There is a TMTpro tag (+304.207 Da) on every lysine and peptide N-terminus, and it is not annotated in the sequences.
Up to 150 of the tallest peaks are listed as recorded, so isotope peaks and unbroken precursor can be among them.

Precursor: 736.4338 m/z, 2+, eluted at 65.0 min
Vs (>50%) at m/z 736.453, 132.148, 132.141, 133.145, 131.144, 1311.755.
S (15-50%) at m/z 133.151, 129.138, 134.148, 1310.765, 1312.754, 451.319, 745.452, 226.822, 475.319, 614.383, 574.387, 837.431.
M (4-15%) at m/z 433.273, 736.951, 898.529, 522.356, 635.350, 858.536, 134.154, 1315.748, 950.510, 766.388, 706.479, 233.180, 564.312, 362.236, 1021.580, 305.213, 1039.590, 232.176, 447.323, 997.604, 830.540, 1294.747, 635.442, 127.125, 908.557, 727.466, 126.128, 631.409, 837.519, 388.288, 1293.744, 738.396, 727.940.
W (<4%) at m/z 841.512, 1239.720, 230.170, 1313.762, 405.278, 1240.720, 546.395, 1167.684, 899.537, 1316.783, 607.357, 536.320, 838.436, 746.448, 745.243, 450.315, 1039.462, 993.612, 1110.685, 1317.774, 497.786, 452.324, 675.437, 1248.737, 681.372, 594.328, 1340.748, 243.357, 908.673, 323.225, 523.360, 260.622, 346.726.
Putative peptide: QMAMALAK
Est. probability: 0.99
PTMs: only the fixed ones
Molecular formula: C52[13C]14H116N12[15N]4O16S2
Mass error: -1.2 ppm
Cleavages seen: 7 of 7
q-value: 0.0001
Residues whose order the peaks leave open: none
Marked peaks: [(126.128, "reporter"), (127.125, "reporter"), (129.138, "reporter"), (131.144, "reporter"), (132.141, "reporter"), (132.148, "reporter"), (133.145, "reporter"), (133.151, "reporter"), (134.148, "reporter"), (134.154, "reporter"), (305.213, "whole tag"), (405.278, "a1"), (433.273, "b1"), (451.319, "y1"), (452.324, "y1 13C"), (522.356, "y2"), (523.360, "y2 13C"), (536.320, "a2"), (564.312, "b2"), (607.357, "a3"), (635.350, "b3"), (635.442, "y3"), (706.479, "y4"), (738.396, "a4"), (766.388, "b4"), (837.431, "b5"), (837.519, "y5"), (838.436, "b5 13C"), (908.557, "y6"), (950.510, "b6"), (1039.590, "y7")]
Further peaks fit a co-eluting peptide: GIVGNIYK (2+, m/z 736.46): b2 475.319, b3 574.387, y2 614.383, b4 631.409, y3 727.466, b5 745.452, y4 841.512, b6 858.536, y5 898.529, y6 997.604, y7 1110.685

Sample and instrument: Protease: trypsin. Note that the instrument was Orbitrap Fusion Lumos.